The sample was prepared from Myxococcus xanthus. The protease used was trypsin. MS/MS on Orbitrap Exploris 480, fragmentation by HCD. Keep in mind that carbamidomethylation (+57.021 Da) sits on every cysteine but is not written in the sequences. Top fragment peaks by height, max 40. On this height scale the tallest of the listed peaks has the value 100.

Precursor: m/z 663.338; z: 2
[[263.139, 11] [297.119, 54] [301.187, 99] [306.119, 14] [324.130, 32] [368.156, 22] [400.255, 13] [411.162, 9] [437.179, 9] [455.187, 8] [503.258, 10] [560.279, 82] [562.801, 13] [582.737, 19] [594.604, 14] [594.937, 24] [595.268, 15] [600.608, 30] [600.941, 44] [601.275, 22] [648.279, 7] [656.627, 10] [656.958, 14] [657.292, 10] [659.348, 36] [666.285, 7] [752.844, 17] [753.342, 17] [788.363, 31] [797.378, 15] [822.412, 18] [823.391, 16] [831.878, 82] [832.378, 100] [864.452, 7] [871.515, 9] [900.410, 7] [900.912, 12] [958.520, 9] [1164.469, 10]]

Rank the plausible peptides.
[-17.0265]-QGQASTQLEVPGK
Estimated probability: 99%

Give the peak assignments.
301.187 [y3], 400.255 [y4], 958.520 [y9], 297.119 [b3], 368.156 [b4], 455.187 [b5], 797.378 [b8], 437.179 [b5-H2O], 666.285 [b7-H2O]